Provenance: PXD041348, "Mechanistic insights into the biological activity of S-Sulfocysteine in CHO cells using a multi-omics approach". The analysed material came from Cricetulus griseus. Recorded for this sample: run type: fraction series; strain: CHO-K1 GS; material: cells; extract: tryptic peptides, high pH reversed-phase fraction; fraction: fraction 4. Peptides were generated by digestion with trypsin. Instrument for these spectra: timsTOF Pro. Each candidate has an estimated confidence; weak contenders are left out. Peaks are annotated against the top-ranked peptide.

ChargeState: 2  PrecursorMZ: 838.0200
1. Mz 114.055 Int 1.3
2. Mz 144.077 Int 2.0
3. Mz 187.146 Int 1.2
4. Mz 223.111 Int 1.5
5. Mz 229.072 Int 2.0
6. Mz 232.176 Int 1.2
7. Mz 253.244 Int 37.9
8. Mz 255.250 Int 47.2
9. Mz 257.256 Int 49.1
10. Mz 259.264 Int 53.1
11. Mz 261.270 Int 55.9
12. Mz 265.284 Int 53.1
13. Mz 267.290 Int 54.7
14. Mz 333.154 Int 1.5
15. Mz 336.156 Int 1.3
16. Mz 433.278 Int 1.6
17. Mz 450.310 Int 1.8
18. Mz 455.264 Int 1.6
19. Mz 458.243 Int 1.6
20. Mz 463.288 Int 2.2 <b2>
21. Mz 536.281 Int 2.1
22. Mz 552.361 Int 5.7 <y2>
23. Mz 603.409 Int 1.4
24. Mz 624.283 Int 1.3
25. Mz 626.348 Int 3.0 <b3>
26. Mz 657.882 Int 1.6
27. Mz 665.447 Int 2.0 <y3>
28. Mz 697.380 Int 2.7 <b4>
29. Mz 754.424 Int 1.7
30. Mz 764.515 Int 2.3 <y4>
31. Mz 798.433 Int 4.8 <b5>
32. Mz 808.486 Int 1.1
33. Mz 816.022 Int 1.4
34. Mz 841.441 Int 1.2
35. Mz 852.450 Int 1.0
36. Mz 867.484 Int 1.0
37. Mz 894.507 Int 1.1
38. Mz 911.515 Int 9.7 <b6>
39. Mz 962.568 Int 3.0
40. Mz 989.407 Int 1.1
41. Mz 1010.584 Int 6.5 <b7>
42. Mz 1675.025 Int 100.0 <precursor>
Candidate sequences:
  [TMTpro]-ASYATIVLTK[TMTpro] (90%)
Chemical formula: C65[13C]14H133N13[15N]4O21 | Monoisotopic mass: 1674.0213 Da | Mass error: +2.5 ppm | Matched intensity: 26% | Cleavages seen: 7 of 9 | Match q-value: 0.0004 | Peptide ends: one end was not made by the enzyme